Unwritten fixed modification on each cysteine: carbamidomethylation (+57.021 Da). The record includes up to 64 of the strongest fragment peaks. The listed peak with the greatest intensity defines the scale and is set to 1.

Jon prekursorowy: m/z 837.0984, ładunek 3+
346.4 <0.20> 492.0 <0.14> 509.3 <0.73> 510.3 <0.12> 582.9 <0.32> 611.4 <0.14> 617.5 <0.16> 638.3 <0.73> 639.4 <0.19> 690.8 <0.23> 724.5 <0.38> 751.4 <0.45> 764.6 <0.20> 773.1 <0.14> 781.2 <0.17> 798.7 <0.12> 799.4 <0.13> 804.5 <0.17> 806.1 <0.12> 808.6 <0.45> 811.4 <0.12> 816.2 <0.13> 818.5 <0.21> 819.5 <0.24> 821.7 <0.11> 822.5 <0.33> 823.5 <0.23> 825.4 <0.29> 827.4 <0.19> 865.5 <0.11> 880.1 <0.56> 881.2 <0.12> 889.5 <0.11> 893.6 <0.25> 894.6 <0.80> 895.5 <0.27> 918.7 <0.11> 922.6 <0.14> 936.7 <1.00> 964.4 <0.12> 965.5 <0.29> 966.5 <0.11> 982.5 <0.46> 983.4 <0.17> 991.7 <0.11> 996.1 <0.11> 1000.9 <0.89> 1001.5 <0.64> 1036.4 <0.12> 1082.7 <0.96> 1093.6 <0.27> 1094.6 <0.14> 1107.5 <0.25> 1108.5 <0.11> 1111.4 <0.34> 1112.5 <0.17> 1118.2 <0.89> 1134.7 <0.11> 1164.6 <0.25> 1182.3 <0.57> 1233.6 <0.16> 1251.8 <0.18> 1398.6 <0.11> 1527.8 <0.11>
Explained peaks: y8(2+) at 492.0, y4 at 509.3, y4+i at 510.3, b13(2+) at 582.9, b7 at 611.4, b14-H2O(2+) at 617.5, y5 at 638.3, y5+i at 639.4, b8 at 724.5, y6 at 751.4, y13(2+) at 773.1, y14-H2O(2+) at 799.4, y7-H2O at 804.5, y14(2+) at 808.6, y7 at 822.5, b18(2+) at 880.1, y16(2+) at 893.6, b10 at 894.6, b10+i at 895.5, b19(2+) at 936.7, y8-H2O at 964.4, b11 at 965.5, b11+i at 966.5, y8 at 982.5, y8+i at 983.4, b20(2+) at 1000.9, b21(2+) at 1082.7, b12 at 1093.6, b12+i at 1094.6, y9 at 1111.4, y9+i at 1112.5, b22(2+) at 1118.2, b13 at 1164.6, b23(2+) at 1182.3, b14 at 1251.8, y12-H2O or b15 at 1398.6, b16 at 1527.8
Candidate peptides:
  IGIAGQALGIAQASFECAIEYAQK (99%)
Modified residues: only the fixed ones; Mass error: +2.0 ppm; Observed mass: 2508.273 Da; Order not fixed by the main ion series: I1-A7, G9-I10

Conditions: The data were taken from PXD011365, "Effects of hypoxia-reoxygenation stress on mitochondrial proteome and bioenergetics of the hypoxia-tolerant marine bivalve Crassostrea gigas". Source organism: Magallana gigas. Recorded for this sample: material: gill mitochondria; extract: phosphoprotein-enriched mitochondrial proteins. Protein cleavage by trypsin. The fragment scans are low resolution (about ±0.5 m/z).